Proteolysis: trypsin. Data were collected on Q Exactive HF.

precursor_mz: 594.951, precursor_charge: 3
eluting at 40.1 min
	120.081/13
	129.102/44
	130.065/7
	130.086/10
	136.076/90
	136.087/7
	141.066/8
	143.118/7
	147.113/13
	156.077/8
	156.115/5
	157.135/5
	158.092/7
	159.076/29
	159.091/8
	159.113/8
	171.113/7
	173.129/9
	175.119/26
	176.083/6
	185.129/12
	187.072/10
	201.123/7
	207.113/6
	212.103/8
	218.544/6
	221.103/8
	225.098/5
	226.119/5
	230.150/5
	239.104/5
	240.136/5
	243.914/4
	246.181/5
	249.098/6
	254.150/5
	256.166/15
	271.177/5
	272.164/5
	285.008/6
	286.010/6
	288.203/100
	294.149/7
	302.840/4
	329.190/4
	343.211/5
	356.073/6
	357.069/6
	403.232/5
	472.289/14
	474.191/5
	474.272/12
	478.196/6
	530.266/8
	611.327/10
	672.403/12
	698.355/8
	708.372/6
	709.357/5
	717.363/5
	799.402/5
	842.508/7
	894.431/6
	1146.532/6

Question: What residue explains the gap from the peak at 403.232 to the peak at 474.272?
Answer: The distance between the peaks is 71.040, which fits the residue mass of alanine (A), 71.037.

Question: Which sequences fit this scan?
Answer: DAYSVRETYSHADIR
Estimated confidence: almost certain

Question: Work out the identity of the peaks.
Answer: 136.076 is Imm-Y | 158.092 is y1-NH3 | 159.076 is a2 | 175.119 is y1 | 187.072 is b2 | 225.098 is int SH | 271.177 is y2-NH3 | 288.203 is y2 | 343.211 is int SVR | 403.232 is y3 | 474.272 is y4 | 611.327 is y5 | 698.355 is y6 | 717.363 is y12 2+

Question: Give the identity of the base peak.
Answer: m/z 288.203 is due to y2, that is, the last 2 residues (IR), charge 1+.

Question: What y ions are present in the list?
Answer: y1, y2, y3, y4, y5, y6 and y12.

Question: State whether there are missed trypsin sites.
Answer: 1 skipped, after R6.

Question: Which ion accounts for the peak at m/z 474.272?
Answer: Ion: y4. m/z: 474.272. Corresponds to the last 4 residues (ADIR), charge 1+.